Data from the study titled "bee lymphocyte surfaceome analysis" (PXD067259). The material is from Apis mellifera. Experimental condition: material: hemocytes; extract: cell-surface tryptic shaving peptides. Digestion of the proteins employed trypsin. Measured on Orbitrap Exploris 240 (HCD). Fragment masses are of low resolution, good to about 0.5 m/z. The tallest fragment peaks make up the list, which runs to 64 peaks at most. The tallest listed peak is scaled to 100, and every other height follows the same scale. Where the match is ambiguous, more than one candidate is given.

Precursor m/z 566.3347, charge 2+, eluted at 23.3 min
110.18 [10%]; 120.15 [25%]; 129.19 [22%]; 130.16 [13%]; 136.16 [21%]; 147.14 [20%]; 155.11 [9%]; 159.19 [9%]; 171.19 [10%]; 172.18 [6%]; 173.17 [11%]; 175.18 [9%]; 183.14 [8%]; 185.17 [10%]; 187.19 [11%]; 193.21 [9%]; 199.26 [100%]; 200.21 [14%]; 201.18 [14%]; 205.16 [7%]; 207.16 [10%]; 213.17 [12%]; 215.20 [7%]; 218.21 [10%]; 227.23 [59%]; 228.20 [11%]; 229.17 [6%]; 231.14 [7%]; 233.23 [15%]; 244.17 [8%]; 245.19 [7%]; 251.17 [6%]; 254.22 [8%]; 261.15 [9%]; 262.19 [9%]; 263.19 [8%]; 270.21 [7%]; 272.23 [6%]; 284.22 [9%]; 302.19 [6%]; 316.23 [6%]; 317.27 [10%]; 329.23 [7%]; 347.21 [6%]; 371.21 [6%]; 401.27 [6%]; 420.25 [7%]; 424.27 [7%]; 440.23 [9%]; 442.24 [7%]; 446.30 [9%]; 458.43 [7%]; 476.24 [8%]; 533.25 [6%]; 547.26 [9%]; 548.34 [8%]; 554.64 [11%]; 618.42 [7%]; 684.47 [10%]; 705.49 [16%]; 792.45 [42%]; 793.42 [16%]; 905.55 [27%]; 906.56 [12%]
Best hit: LLISSATEVAK
Posterior probability: 0.99
Elemental formula: C50H90N12O17 | Monoisotopic mass: 1130.6547 Da | Matched intensity: 46% | Bond coverage: 9 of 10 | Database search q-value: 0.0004 | From protein: RRP12-like protein (LOC727591, A0A7M7LMI1) | Residues: 807-817 | Measured neutral mass: 1130.655 Da
What each peak is:
147.14 → y1
218.21 → y2
317.27 → y3
446.30 → y4
547.26 → y5
618.42 → y6
705.49 → y7
792.45 → y8
905.55 → y9
227.23 → b2
129.19 → y1-H2O
201.18 → y2-NH3
199.26 → a2
793.42 → y8 13C
906.56 → y9 13C